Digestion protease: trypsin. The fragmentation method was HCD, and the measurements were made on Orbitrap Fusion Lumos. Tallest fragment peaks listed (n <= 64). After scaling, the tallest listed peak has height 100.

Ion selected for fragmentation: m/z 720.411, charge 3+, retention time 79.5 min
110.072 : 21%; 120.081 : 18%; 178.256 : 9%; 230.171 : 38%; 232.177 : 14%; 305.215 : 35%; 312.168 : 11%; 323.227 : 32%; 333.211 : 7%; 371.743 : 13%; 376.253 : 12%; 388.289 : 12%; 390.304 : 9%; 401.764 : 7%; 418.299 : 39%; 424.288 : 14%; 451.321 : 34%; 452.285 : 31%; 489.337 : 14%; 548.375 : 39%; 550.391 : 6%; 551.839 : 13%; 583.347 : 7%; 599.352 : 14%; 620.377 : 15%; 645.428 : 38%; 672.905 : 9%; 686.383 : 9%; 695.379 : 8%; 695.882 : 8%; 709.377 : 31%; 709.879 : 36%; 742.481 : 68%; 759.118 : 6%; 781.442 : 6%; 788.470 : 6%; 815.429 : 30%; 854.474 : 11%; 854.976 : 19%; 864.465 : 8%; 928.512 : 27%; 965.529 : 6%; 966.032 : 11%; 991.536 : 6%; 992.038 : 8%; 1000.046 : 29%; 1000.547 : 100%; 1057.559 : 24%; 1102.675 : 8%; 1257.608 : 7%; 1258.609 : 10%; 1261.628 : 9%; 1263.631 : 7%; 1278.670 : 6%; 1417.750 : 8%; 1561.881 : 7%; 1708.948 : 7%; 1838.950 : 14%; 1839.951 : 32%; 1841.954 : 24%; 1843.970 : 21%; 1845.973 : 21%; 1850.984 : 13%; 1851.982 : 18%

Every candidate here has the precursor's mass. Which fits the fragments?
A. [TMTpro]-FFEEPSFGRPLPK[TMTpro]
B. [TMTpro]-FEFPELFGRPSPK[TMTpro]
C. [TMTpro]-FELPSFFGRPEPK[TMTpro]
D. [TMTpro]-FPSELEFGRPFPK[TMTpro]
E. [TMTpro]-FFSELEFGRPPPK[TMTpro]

Candidate E, [TMTpro]-FFSELEFGRPPPK[TMTpro].

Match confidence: high
Identified fragments:
451.321 → y1
548.375 → y2
645.428 → y3
742.481 → y4
371.743 → y4++
1102.675 → y7
551.839 → y7++
672.905 → y9++
854.474 → y12++
452.285 → b1
599.352 → b2
686.383 → b3
815.429 → b4
928.512 → b5
1057.559 → b6
1417.750 → b9
709.377 → b9++
424.288 → a1
120.081 → F immonium
305.215 → cleaved tag
709.879 → b9++ iso1
854.976 → y12++ iso1